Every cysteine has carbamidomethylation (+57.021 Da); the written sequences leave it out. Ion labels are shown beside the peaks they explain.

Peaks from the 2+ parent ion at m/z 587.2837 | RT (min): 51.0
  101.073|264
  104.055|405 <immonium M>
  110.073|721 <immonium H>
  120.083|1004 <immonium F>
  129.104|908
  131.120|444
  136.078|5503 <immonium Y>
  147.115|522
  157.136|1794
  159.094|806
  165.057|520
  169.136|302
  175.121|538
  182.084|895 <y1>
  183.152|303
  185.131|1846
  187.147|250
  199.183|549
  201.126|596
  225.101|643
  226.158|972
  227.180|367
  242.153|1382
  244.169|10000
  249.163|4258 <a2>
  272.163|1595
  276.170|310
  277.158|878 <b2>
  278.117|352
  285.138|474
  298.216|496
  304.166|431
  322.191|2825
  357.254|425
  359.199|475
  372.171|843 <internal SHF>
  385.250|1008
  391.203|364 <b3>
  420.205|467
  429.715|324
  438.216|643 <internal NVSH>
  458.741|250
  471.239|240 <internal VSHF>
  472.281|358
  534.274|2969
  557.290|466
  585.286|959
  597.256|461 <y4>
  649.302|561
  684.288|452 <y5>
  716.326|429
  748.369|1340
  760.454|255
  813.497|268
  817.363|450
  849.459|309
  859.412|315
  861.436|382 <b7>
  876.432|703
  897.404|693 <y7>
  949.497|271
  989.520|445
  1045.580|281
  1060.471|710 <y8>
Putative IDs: {"LYNVSHFMY": "99%"}
Formula: C56H76N12O14S; Calculated mass: 1172.5325 Da; Mass error: +17.4 ppm; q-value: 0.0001; Precursor neutral mass: 1172.553 Da; Residues the ladder does not order: H6-F7
Further peaks fit a co-eluting peptide: ALLQVDPDFR (2+, m/z 587.33): 175.121 is y1 | 185.131 is b2 | 298.216 is b3 | 322.191 is y2 | 534.274 is y4 | 649.302 is y5 | 748.369 is y6 | 876.432 is y7 | 989.520 is y8

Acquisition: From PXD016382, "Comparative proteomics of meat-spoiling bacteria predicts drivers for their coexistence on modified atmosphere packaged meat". Sample details: material: bacterial cells; medium: meat simulation medium; time: exponential growth phase. Digest: trypsin. Acquisition details: instrument Q Exactive HF-X, fragmentation HCD.